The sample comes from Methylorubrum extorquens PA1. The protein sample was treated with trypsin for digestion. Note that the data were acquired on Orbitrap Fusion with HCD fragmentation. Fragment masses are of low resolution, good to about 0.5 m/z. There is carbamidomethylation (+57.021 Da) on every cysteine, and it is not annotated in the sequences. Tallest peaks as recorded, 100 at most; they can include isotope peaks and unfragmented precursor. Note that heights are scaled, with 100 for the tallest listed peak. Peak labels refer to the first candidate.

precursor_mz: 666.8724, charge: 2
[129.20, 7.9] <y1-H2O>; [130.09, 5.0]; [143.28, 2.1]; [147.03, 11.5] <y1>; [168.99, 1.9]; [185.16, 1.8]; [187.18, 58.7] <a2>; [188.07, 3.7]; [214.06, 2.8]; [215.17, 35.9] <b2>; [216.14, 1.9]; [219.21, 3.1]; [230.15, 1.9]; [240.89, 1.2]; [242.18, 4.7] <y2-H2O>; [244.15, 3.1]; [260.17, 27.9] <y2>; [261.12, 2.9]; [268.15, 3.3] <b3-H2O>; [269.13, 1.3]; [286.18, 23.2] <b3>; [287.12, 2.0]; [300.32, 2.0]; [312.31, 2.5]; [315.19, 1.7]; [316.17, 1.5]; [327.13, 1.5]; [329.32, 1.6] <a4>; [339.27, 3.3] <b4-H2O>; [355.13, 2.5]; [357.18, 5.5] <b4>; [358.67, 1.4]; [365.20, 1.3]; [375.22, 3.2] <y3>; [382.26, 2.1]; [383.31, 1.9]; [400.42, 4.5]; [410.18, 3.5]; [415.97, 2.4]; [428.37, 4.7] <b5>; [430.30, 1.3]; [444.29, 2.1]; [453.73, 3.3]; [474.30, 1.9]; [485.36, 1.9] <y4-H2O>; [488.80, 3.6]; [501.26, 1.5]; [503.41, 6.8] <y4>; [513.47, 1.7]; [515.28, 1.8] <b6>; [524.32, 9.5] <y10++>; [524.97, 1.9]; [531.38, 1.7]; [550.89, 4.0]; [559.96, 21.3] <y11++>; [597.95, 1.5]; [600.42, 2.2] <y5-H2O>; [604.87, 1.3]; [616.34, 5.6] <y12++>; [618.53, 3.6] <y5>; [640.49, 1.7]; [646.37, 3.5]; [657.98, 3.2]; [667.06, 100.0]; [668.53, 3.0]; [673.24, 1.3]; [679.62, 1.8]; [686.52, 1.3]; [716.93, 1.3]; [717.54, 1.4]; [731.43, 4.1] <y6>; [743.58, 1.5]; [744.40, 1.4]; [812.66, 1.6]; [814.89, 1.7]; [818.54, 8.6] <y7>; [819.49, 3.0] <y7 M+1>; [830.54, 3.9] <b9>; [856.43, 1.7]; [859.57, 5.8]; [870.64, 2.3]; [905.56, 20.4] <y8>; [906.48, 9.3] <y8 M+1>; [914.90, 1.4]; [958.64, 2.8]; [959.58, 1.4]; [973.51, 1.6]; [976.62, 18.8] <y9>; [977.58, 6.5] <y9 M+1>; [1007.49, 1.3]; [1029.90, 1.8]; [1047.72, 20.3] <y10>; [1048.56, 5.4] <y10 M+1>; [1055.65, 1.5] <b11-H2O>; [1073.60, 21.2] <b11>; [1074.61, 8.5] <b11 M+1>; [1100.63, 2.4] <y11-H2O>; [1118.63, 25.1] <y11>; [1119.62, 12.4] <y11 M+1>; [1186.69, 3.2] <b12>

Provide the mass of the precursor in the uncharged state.
1331.730 Da, i.e. (m/z − 1.00728) × 2.

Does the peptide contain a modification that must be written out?
No, nothing to report.

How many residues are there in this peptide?
The peptide is 13 residues long.

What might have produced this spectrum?
TLAAASSLDKDLK
Confidence: 99%

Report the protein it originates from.
Large ribosomal subunit protein uL18 (rplR, A9W4S4), residues 50 to 62.

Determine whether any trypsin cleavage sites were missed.
Cleavage was missed after K10, for a total of 1.

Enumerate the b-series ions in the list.
b2, b3, b4, b5, b6, b9, b11 and b12.